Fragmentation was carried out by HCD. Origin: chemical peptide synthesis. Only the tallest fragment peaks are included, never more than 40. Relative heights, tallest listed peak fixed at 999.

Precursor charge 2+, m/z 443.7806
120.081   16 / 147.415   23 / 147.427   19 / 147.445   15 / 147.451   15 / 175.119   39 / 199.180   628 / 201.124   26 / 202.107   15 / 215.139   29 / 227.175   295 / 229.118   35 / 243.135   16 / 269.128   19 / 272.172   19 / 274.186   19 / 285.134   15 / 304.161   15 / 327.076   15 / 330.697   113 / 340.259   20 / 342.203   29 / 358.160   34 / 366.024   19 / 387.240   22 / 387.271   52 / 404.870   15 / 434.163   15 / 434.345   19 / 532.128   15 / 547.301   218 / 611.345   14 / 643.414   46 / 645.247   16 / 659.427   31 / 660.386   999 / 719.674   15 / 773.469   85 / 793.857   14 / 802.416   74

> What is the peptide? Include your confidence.
LILC[+57.0215]LVR
Chance of being right: 99%

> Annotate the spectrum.
175.119 -> y1 | 199.180 -> a2 | 227.175 -> b2 | 274.186 -> y2 | 330.697 -> y5++ | 340.259 -> b3 | 387.240 -> y6++ | 387.271 -> y3 | 547.301 -> y4 | 660.386 -> y5 | 773.469 -> y6

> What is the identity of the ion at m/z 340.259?
m/z 340.259, ion b3, the first 3 residues (LIL), charge 1+.

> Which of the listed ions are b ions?
b2 and b3.

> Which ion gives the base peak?
The peak at m/z 660.386 comes from y5, that is, the last 5 residues (LCLVR), charge 1+.